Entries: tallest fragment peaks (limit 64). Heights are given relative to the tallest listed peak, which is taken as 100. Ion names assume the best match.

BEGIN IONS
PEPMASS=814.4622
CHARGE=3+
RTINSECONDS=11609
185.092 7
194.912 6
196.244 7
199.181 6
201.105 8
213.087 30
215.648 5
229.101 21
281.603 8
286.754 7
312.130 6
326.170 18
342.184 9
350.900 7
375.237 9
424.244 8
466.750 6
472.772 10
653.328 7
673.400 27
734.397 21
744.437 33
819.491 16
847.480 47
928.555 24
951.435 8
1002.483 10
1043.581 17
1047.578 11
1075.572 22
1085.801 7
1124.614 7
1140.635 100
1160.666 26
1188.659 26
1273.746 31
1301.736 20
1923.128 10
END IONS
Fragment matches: 185.092 -> int(SP); 201.105 -> int(PM-CO); 213.087 -> int(PD); 229.101 -> int(PM); 326.170 -> int(IPD); 342.184 -> int(IPM); 375.237 -> y3; 424.244 -> b7++; 472.772 -> b8++; 673.400 -> y6; 734.397 -> b6; 744.437 -> y7; 819.491 -> a7; 847.480 -> b7; 928.555 -> y9; 1043.581 -> y10; 1047.578 -> a9; 1075.572 -> b9; 1140.635 -> y11; 1160.666 -> a10; 1188.659 -> b10; 1273.746 -> a11; 1301.736 -> b11
Top hit: RVSPFFIPMLIPDIAAGQISIR - 99%
Modifications: none
Calculated monoisotopic mass: 2440.3665 Da
Precursor mass error: -0.7 ppm
Bond coverage: 11 of 21
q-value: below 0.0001
Measured neutral mass: 2440.365 Da

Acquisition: Species: Chlorobaculum tepidum TLS. The peptides result from digestion with trypsin. Which fragmentation method? HCD.